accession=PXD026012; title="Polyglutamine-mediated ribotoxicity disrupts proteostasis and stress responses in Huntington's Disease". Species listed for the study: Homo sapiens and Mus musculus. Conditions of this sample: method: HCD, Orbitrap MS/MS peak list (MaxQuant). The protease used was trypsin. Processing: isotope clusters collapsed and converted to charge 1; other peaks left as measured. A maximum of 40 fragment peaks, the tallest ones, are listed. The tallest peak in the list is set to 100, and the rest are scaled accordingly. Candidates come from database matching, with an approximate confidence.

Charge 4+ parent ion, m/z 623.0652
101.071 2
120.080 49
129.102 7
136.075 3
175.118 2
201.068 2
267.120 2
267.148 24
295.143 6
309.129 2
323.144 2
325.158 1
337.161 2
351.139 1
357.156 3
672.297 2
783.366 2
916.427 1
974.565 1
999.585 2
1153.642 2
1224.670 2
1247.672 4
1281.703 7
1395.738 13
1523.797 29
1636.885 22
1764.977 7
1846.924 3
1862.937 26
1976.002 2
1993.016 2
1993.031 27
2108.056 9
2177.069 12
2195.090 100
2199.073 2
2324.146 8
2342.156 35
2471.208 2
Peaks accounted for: 101.071 is imm. Q; 120.080 is imm. F; 136.075 is imm. Y; 175.118 is y(1); 267.148 is a(2); 295.143 is b(2); 357.156 is int(C[Carbamidomethyl]K[Crotonyl]); 1153.642 is y(9); 1224.670 is y(10); 1281.703 is y(11); 1395.738 is y(12); 1523.797 is y(13); 1636.885 is y(14); 1976.002 is y(16)-NH3; 1993.031 is y(16); 2108.056 is y(17); 2177.069 is y(18)-H2O; 2195.090 is y(18); 2324.146 is y(19)-H2O; 2342.156 is y(19)
Best match: FFSDC[Carbamidomethyl]K[Crotonyl]IQNGAQGIRFIYTR, 65%